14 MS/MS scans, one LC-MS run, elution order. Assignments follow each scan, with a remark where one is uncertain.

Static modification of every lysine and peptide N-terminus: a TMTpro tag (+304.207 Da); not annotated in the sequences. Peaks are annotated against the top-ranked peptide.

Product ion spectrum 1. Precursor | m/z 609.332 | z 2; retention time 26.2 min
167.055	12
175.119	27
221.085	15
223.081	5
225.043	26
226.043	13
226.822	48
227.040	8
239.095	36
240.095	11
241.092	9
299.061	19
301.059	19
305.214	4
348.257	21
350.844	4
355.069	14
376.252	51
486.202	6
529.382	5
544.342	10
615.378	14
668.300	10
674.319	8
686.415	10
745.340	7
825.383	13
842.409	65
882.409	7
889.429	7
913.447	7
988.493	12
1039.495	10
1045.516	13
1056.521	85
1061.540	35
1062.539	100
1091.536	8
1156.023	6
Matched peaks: {"y1": 175.12, "tag ion": 305.21, "a1": 348.26, "b1": 376.25, "b3": 544.34, "b4": 615.38, "y6": 674.32, "b5": 686.42, "y8-NH3": 825.38, "y8": 842.41}
Peptide matches: {"APAAANQDR": "75%"}
Precursor neutral mass: 1216.649 Da

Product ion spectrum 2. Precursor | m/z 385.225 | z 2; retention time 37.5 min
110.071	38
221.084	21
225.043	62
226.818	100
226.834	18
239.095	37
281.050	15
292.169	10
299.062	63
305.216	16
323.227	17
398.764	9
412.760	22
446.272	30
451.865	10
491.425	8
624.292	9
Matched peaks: no assignments
Peptide matches: unidentified
Precursor neutral mass: 768.435 Da

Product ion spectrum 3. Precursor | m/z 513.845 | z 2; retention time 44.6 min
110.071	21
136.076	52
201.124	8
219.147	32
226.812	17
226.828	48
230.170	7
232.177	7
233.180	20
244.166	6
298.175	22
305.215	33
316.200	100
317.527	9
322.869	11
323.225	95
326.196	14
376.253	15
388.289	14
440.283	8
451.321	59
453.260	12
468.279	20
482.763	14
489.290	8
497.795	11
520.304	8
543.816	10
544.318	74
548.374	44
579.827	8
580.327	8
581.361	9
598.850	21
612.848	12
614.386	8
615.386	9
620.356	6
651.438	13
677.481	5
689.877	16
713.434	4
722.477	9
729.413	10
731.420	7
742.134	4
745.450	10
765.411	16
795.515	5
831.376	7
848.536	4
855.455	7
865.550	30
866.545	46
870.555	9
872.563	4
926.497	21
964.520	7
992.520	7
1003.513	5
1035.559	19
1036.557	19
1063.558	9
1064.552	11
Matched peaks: no assignments
Peptide matches: no confident match
Precursor neutral mass: 1025.675 Da

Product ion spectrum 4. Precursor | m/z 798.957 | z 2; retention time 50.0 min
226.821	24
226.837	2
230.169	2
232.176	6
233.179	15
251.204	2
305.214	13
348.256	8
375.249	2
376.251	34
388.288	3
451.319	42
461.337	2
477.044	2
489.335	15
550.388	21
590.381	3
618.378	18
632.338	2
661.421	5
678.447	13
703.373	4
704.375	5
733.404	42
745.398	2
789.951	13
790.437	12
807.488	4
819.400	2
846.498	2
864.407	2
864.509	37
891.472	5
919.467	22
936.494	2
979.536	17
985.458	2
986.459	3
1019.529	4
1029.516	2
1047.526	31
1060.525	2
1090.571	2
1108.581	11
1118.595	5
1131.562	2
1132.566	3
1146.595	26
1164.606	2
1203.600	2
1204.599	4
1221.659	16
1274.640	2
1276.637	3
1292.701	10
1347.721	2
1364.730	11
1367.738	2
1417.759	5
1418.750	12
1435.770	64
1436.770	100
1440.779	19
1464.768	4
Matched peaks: no assignments
Peptide matches: no confident match
Precursor neutral mass: 1595.899 Da

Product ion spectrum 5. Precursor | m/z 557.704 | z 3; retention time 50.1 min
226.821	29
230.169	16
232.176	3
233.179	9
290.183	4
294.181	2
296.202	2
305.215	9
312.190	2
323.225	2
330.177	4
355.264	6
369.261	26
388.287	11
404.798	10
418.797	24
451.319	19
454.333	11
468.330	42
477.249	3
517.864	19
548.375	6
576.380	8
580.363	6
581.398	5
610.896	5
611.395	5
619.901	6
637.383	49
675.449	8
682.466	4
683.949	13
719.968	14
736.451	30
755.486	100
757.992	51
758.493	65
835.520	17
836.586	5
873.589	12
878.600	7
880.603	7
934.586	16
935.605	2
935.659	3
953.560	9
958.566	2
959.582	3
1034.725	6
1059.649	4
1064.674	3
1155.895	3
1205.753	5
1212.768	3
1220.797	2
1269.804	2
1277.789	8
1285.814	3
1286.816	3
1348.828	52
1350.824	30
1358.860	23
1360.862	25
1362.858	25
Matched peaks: {"tag ion": 305.22, "b1^2": 369.26, "b2^2": 418.80, "y1": 451.32, "b3^2": 468.33, "b4^2": 517.86, "y2": 580.36, "b6^2": 610.90, "b6^2 iso1": 611.40, "y3": 637.38, "y4": 736.45, "y5": 835.52, "b2": 836.59, "y6": 934.59, "b3": 935.66, "b4": 1034.73, "b6": 1220.80}
Peptide matches: {"KVVVGEK": "90%"}
Share of listed intensity explained: 31%; Bond coverage: 6 of 6; Precursor neutral mass: 1670.090 Da; Order not fixed by the main ion series: none

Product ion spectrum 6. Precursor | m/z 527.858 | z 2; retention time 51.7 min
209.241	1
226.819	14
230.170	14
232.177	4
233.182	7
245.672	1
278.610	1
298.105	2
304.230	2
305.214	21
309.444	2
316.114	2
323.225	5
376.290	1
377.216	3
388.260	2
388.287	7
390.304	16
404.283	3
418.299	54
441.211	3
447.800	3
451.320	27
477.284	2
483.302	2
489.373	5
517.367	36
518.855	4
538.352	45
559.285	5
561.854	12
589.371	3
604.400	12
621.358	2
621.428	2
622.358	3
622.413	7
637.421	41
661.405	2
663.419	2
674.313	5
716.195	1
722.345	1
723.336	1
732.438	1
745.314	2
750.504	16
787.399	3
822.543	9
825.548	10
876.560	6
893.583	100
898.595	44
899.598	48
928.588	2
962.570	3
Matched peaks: no assignments
Peptide matches: not identified
Precursor neutral mass: 1053.701 Da

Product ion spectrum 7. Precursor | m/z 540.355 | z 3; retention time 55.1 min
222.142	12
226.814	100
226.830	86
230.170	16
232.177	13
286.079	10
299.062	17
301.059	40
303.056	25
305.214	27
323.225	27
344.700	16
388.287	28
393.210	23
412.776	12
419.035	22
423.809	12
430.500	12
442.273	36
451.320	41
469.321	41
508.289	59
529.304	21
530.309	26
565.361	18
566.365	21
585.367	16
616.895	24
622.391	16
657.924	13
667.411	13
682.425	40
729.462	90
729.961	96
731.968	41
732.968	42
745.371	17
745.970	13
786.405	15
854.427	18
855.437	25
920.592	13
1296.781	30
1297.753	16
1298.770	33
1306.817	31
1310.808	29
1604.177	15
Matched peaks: {"tag ion": 305.21, "b2^2": 412.78, "b3^2": 469.32, "b5^2": 566.37, "y5": 585.37, "b6^2": 616.90, "y6": 682.43, "b3-NH3": 920.59}
Peptide matches: {"SKIPPTIVR": "75%"}
Precursor neutral mass: 1618.043 Da

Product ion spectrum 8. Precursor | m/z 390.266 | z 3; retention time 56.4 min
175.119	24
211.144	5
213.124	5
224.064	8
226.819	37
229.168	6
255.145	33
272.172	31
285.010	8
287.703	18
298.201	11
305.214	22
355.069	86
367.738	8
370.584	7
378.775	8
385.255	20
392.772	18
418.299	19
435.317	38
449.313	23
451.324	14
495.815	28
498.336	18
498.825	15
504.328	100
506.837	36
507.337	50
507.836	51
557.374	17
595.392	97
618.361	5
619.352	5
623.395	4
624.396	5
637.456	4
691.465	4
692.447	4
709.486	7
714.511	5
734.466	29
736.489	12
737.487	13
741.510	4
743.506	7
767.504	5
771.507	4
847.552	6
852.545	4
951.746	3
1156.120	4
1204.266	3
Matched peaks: {"y1": 175.12, "y2-NH3": 255.15, "y2": 272.17, "b2^2": 287.70, "y5^2": 298.20, "tag ion": 305.21, "y6-NH3^2": 367.74, "y3": 385.26, "b4^2": 392.77, "b1": 418.30, "b5^2": 449.31, "y4": 498.34, "b2-NH3": 557.37, "y5": 595.39, "y6-NH3": 734.47, "b4-NH3": 767.50}
Peptide matches: {"IRPLLPR": "95%"}
Share of listed intensity explained: 39%; Bond coverage: 6 of 6; Precursor neutral mass: 1167.776 Da; Order not fixed by the main ion series: none

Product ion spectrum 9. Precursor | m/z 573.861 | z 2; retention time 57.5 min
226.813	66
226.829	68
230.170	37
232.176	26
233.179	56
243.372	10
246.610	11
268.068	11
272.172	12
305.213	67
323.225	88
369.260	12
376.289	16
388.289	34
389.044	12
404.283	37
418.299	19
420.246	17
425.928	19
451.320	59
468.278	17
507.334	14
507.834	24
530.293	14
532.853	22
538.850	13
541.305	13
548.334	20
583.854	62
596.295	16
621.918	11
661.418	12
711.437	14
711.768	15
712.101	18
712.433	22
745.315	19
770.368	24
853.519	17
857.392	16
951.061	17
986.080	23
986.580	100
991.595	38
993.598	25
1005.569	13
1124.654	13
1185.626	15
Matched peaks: no assignments
Peptide matches: not identified
Precursor neutral mass: 1145.707 Da

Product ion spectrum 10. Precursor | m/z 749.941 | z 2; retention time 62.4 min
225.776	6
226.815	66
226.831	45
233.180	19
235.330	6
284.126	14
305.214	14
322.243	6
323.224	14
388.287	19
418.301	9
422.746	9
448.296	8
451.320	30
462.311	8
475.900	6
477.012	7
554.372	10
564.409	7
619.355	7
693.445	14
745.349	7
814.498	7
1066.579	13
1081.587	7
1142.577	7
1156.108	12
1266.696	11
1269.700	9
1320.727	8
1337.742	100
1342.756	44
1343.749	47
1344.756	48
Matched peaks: no assignments
Peptide matches: unassigned
Precursor neutral mass: 1497.867 Da

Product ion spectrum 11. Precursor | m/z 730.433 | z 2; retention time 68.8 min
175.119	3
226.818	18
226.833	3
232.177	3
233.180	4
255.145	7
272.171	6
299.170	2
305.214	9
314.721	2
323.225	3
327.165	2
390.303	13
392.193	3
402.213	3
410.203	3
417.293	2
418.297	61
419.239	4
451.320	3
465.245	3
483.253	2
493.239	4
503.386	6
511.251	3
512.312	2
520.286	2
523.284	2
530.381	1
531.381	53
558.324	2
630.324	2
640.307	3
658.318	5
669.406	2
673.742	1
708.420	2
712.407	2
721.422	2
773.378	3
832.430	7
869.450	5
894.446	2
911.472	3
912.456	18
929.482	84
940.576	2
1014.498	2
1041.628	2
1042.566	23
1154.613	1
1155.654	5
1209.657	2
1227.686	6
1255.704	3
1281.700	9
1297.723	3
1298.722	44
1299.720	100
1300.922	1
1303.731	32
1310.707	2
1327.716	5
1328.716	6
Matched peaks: no assignments
Peptide matches: unknown
Precursor neutral mass: 1458.851 Da

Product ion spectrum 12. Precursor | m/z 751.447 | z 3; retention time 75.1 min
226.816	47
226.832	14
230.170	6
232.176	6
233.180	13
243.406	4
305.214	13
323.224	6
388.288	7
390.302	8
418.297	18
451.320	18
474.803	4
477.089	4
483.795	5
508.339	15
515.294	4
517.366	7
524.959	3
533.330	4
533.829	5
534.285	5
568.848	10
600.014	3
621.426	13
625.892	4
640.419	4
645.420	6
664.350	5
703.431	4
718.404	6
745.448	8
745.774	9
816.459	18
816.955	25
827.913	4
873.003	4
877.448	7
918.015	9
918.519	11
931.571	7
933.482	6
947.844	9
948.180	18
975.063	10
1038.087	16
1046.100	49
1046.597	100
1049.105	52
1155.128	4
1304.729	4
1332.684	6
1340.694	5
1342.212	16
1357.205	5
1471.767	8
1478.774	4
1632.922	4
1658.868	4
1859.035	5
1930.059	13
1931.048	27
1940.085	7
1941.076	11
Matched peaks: {"tag ion": 305.21, "a1": 390.30, "b1": 418.30, "y1": 451.32, "b5^2": 474.80, "y2": 508.34, "b2": 517.37, "y3": 621.43, "b3": 645.42, "p-H2O^3": 745.45, "p-NH3^3": 745.77, "b11^2": 816.46, "b11^2 iso1": 816.96, "b12^2": 873.00, "y13^2": 918.02, "y13^2 iso1": 918.52, "b5-NH3": 931.57, "y9": 1304.73}
Peptide matches: {"IVQFRPLTQEDLGK": "95%"}
Share of listed intensity explained: 26%; Bond coverage: 7 of 13; Precursor neutral mass: 2251.319 Da; Order not fixed by the main ion series: F4-R5, P6-D11

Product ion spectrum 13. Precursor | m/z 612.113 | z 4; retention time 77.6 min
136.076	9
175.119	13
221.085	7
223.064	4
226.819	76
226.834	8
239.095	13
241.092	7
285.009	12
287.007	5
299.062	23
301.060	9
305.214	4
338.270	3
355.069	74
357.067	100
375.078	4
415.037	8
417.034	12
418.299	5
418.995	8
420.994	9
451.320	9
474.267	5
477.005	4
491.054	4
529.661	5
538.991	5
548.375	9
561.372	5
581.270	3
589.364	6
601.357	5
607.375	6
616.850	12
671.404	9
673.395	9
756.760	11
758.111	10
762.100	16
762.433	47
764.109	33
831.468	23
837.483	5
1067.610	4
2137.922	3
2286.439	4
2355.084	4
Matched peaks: {"y1": 175.12, "tag ion": 305.21, "b1": 418.30, "y4": 474.27, "b11^3": 538.99, "y10^2": 607.38, "b8^2": 616.85, "y11^2": 671.40, "b9^2": 673.40, "y7": 831.47}
Peptide matches: {"IRENSTVQLIRPFIIGER": "90%"}
Share of listed intensity explained: 13%; Bond coverage: 7 of 17; Precursor neutral mass: 2444.423 Da; Order not fixed by the main ion series: R2-V7, I10-R11, P12-I14, I15-E17

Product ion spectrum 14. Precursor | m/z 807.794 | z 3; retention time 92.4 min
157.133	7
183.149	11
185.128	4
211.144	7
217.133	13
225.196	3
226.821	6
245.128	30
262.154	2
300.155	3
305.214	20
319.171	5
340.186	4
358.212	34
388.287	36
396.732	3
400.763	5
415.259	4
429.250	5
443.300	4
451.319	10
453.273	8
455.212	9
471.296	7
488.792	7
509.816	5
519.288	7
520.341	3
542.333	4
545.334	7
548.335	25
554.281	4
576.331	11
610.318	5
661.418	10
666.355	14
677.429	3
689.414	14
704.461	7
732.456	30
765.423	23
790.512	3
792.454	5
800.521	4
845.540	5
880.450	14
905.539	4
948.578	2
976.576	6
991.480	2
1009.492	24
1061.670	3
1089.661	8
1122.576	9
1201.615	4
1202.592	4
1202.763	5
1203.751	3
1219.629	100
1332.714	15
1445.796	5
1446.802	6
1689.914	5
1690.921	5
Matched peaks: no assignments
Peptide matches: unassigned
Precursor neutral mass: 2420.360 Da

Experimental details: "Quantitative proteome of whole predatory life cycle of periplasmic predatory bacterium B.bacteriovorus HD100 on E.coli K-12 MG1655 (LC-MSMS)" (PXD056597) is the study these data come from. This sample is of Bdellovibrio bacteriovorus HD100 origin. Experimental condition: strain: HD100 and K-12 MG1655; material: cell pellet; genotype: wild type; medium: Ca/HEPES buffer. Cleavage enzyme: trypsin. The mass spectrometer was Orbitrap Fusion Lumos.